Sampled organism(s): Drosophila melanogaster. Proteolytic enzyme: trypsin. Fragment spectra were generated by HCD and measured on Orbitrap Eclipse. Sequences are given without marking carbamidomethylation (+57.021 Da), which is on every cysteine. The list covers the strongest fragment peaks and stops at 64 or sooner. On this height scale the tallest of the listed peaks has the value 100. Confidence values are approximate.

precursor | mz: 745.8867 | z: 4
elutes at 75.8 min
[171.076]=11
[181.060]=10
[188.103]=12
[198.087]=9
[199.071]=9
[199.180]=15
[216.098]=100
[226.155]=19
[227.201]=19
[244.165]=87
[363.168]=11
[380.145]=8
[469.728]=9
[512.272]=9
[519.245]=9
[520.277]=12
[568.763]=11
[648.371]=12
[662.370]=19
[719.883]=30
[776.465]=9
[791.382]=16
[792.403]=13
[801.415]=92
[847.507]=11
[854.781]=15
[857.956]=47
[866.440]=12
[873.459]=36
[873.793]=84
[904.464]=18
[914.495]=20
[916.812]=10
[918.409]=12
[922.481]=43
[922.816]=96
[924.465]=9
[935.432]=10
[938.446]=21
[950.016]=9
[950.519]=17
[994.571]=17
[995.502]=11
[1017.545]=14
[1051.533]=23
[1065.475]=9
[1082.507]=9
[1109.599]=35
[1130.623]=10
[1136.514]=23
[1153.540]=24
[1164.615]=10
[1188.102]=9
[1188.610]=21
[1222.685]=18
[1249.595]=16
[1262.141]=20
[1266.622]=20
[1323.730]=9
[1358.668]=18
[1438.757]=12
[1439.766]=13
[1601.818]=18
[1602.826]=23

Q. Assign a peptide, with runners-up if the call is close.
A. TNFGGGRSTGFALIYDTLDFAKKFEPK
Assignment confidence: 99%

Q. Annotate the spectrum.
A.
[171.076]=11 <unknown>
[181.060]=10 <unknown>
[188.103]=12 <a2>
[198.087]=9 <b2-H2O>
[199.071]=9 <b2-NH3>
[199.180]=15 <unknown>
[216.098]=100 <b2>
[226.155]=19 <y2-H2O>
[227.201]=19 <unknown>
[244.165]=87 <y2>
[363.168]=11 <b3>
[380.145]=8 <int YDT>
[469.728]=9 <unknown>
[512.272]=9 <unknown>
[519.245]=9 <unknown>
[520.277]=12 <y4>
[568.763]=11 <b12-NH3²⁺>
[648.371]=12 <y5>
[662.370]=19 <y11²⁺>
[719.883]=30 <y12²⁺>
[776.465]=9 <y6>
[791.382]=16 <unknown>
[792.403]=13 <y13-H2O²⁺>
[801.415]=92 <y13²⁺>
[847.507]=11 <y7>
[854.781]=15 <unknown>
[857.956]=47 <y14²⁺>
[866.440]=12 <unknown>
[873.459]=36 <y24³⁺>
[873.793]=84 <y24³⁺ M+1>
[904.464]=18 <unknown>
[914.495]=20 <y15²⁺>
[916.812]=10 <unknown>
[918.409]=12 <b10-NH3>
[922.481]=43 <y25³⁺>
[922.816]=96 <y25³⁺ M+1>
[924.465]=9 <unknown>
[935.432]=10 <b10>
[938.446]=21 <unknown>
[950.016]=9 <y16²⁺>
[950.519]=17 <y16²⁺ M+1>
[994.571]=17 <y8>
[995.502]=11 <unknown>
[1017.545]=14 <unknown>
[1051.533]=23 <unknown>
[1065.475]=9 <b11-NH3>
[1082.507]=9 <b11>
[1109.599]=35 <y9>
[1130.623]=10 <unknown>
[1136.514]=23 <b12-NH3>
[1153.540]=24 <b12>
[1164.615]=10 <unknown>
[1188.102]=9 <unknown>
[1188.610]=21 <unknown>
[1222.685]=18 <y10>
[1249.595]=16 <b13-NH3>
[1262.141]=20 <unknown>
[1266.622]=20 <b13>
[1323.730]=9 <y11>
[1358.668]=18 <unknown>
[1438.757]=12 <y12>
[1439.766]=13 <y12 M+1>
[1601.818]=18 <y13>
[1602.826]=23 <y13 M+1>

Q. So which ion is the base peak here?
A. The identity of the m/z 216.098 peak is b2: the first 2 residues (TN), charge 1+.

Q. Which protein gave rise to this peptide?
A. 40S ribosomal protein S24 (RpS24, Q9W229), residues 63 to 89.